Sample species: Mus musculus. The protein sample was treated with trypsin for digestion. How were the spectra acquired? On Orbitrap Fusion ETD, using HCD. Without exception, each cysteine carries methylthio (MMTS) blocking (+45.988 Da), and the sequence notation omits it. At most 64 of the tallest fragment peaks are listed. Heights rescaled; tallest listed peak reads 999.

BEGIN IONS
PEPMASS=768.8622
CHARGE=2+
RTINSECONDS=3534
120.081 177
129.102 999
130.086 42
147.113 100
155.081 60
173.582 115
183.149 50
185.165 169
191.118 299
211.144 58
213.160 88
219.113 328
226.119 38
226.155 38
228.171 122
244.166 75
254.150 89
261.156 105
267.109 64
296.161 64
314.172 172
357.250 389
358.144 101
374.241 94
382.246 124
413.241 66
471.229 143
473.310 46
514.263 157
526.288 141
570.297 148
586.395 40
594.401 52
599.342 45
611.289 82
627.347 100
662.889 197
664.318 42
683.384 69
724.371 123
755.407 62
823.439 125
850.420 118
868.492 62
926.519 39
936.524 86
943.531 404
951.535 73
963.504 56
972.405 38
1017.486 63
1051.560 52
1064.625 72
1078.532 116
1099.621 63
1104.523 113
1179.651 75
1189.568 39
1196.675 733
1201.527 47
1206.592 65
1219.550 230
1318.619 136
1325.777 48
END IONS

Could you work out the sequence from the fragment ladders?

The precursor's neutral mass is 1535.710 Da, given m/z 768.8622 and charge 2+.

y series, read from the C-terminus, beginning at water plus a proton (19.018):
y1 147.113: +128.095 = K
y 514.263: +367.150 = a gap, not read here
y 627.347: +113.084 = L/I
y 755.407: +128.060 = Q
y 868.492: +113.085 = L/I
y 1017.486: +148.994 = C(+45.99)
y 1104.523: +87.037 = S
y 1219.550: +115.027 = D
y 1318.619: +99.069 = V
Subtract the last y ion from the whole peptide (MH+): 218.10 = a gap that could be A + F

Partial sequence: {218.10}VDSCLQL{367.150}K. L is written for L/I.

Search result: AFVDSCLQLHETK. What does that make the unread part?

AF weighs 218.106, for the gap of 218.10.
HET weighs 367.149, for the gap of 367.150.
Peptide mass: 1535.711 Da (calculated).

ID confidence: 99%
Peak assignments: 120.08: imm. F, 129.10: y1-H2O, 130.09: y1-NH3, 147.11: y1, 191.12: a2, 219.11: b2, 514.26: y4, 627.35: y5, 755.41: y6, 868.49: y7, 1017.49: y8, 1104.52: y9, 1201.53: y10-H2O, 1219.55: y10, 1318.62: y11